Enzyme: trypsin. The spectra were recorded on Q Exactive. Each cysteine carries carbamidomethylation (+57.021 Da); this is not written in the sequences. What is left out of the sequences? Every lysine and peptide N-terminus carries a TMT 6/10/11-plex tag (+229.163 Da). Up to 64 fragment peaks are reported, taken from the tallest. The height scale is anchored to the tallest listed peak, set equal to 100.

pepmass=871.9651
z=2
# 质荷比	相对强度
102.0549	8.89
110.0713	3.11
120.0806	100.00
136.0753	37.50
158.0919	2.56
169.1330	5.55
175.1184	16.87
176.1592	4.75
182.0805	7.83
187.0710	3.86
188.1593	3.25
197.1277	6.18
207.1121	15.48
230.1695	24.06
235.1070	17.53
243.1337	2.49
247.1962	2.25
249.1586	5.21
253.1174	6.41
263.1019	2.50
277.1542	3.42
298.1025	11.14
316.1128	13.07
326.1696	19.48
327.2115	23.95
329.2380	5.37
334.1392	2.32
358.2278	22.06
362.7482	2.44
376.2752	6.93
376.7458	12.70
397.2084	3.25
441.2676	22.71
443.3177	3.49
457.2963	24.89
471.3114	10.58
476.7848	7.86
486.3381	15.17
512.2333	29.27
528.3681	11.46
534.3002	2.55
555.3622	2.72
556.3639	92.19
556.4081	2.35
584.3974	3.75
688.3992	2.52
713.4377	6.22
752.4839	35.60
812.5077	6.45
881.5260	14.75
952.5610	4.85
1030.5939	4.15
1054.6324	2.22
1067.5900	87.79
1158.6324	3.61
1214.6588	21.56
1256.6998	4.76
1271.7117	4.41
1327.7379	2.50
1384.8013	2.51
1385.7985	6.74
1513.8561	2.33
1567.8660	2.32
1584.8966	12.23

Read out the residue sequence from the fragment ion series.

The precursor at m/z 871.9651 with charge 2+ has a neutral mass of 1741.916 Da.

b series, N-terminal residue first, counted from a proton (1.007):
b1 329.2380: +328.2307 = V with the terminal +229.16
b2 457.2963: +128.0583 = Q
b3 556.3639: +99.0676 = V
b5 752.4839: +196.1200 = a gap that fits P + V (order open)
b6 881.5260: +129.0421 = E
b7 952.5610: +71.0350 = A
b8 1067.5900: +115.0290 = D
b9 1214.6588: +147.0688 = F
b10 1327.7379: +113.0791 = L/I
Between the last b ion and the whole peptide (MH+ - H2O): 397.17 = a gap, left open

Reading, N- to C-terminus: VQV<196.1200>EADFL<397.17> (unresolved stretches are given as masses). Any L could be I.

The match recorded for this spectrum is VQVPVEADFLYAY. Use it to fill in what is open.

The gap of 196.1200 is PV, calculated 196.121.
The gap of 397.17 is YAY, calculated 397.164.
The whole peptide comes to 1741.913 Da, against 1741.916 measured.

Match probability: 99%
Peaks accounted for:
| m/z | ion |
|---|---|
| 102.0549 | imm(E) |
| 120.0806 | imm(F) |
| 136.0753 | imm(Y) |
| 169.1330 | internal-VP-CO |
| 182.0805 | y_1 |
| 187.0710 | internal-AD |
| 197.1277 | internal-VP |
| 230.1695 | cleaved tag |
| 235.1070 | y_2-H2O |
| 249.1586 | internal-LY-CO |
| 253.1174 | y_2 |
| 263.1019 | internal-DF |
| 277.1542 | internal-LY |
| 298.1025 | internal-EAD-H2O |
| 316.1128 | internal-EAD |
| 326.1696 | internal-PVE |
| 329.2380 | b_1 |
| 334.1392 | internal-ADF |
| 397.2084 | internal-PVEA |
| 457.2963 | b_2 |
| 512.2333 | internal-PVEAD |
| 528.3681 | a_3 |
| 556.3639 | b_3 |
| 752.4839 | b_5 |
| 881.5260 | b_6 |
| 952.5610 | b_7 |
| 1067.5900 | b_8 |
| 1214.6588 | b_9 |
| 1327.7379 | b_10 |